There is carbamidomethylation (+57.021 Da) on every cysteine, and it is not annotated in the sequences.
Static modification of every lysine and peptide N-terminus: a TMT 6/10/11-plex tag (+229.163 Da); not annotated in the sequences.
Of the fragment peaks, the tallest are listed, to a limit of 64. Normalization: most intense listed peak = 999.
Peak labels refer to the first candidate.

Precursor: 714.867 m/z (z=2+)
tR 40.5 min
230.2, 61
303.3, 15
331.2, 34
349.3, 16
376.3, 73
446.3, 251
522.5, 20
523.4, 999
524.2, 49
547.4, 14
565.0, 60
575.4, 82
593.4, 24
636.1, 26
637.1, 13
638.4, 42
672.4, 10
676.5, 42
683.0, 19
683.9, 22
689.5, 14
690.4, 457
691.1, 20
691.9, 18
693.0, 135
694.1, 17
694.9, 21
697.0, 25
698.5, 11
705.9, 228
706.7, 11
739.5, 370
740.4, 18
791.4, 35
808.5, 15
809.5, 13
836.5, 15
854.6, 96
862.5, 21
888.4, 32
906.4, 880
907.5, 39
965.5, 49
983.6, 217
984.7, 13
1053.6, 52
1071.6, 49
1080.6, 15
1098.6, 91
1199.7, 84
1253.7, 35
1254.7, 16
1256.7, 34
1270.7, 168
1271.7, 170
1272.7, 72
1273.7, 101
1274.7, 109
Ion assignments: y1 = 376.3 | y2 = 523.4 | y3 = 638.4 | y4 = 739.5 | y5 = 854.6 | y6 = 983.6 | y7 = 1098.6 | b1 = 331.2 | b2 = 446.3 | b3 = 575.4 | b4 = 690.4 | b5 = 791.4 | b6 = 906.4 | b7 = 1053.6 | y6-H2O = 965.5 | b4-H2O = 672.4 | b6-H2O = 888.4 | a1 = 303.3 | a3 = 547.4 | parent-H2O^2 = 705.9 | y4 iso1 = 740.4 | b6 iso1 = 907.5 | y6 iso1 = 984.7
Top hit: TDEDTDFK
Match probability: 0.99
Modifications: only the fixed ones
Molecular formula: C56[13C]8H99N11[15N]2O23
Explained intensity: 73%
Backbone bonds with an ion: 7 of 7
Source protein: Intersectin-2 (ITSN2, Q9NZM3)

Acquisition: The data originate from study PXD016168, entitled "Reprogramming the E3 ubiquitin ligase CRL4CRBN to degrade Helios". The sample analysed here came from Homo sapiens. The study develops small-molecule molecular glues that reprogram the CRL4-CRBN E3 ligase to degrade the Treg transcription factor Helios. Global proteomics in Jurkat cells treated with DMSO (triplicate) or 1 µM of compound ALV1 or ALV2 for 4 hours assesses degradation selectivity, with all conditions multiplexed in one TMT 11-plex pool analysed as 24 fractions. Sample conditions: run type: fraction series; strain: Jurkat; material: cells; health: T-cell acute lymphoblastic leukemia cell line; time: 4 hours; tmt channels: vehicle (DMSO) x3, ALV1 1 µM, ALV2 1 µM; fraction: 21. Peptides were produced with trypsin as the protease. MS/MS on Orbitrap Fusion Lumos, fragmentation by CID. The fragment scans are low resolution (about ±0.5 m/z).